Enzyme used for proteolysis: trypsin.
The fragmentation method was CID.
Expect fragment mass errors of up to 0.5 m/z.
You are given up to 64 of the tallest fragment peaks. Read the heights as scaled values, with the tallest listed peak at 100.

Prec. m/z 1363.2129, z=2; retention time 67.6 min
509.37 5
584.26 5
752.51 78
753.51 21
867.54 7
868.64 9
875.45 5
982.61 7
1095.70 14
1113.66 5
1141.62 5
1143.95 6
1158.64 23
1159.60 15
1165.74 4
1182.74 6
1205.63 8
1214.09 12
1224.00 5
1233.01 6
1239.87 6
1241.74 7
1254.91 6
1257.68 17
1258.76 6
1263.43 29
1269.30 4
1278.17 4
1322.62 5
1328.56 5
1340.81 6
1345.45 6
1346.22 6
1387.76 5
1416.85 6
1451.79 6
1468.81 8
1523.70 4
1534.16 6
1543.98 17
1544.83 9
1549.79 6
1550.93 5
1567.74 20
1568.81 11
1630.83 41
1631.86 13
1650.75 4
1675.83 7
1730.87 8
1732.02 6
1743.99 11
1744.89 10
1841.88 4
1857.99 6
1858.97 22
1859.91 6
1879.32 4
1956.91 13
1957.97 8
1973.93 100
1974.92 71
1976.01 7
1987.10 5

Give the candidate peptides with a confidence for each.
1) AEVKNPTQNISGTQVYQDPAIVQPK	99%

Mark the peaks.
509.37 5 none
584.26 5 none
752.51 78 y7
753.51 21 y7 M+1
867.54 7 y8
868.64 9 b8
875.45 5 none
982.61 7 b9
1095.70 14 b10
1113.66 5 none
1141.62 5 y10-NH3
1143.95 6 none
1158.64 23 y10
1159.60 15 y10 M+1
1165.74 4 b11-NH3
1182.74 6 b11
1205.63 8 none
1214.09 12 y22^2+
1224.00 5 none
1233.01 6 none
1239.87 6 none
1241.74 7 none
1254.91 6 none
1257.68 17 y11
1258.76 6 y11 M+1
1263.43 29 y23^2+
1269.30 4 none
1278.17 4 none
1322.62 5 b13-H2O
1328.56 5 none
1340.81 6 b13
1345.45 6 none
1346.22 6 none
1387.76 5 none
1416.85 6 none
1451.79 6 b14-NH3
1468.81 8 b14
1523.70 4 none
1534.16 6 none
1543.98 17 y14
1544.83 9 y14 M+1
1549.79 6 b15-H2O
1550.93 5 none
1567.74 20 b15
1568.81 11 b15 M+1
1630.83 41 y15
1631.86 13 y15 M+1
1650.75 4 none
1675.83 7 none
1730.87 8 b16
1732.02 6 b16 M+1
1743.99 11 y16
1744.89 10 y16 M+1
1841.88 4 b17-NH3
1857.99 6 y17
1858.97 22 b17
1859.91 6 b17 M+1
1879.32 4 none
1956.91 13 b18-NH3
1957.97 8 b18-NH3 M+1
1973.93 100 b18
1974.92 71 b18 M+1
1976.01 7 none
1987.10 5 none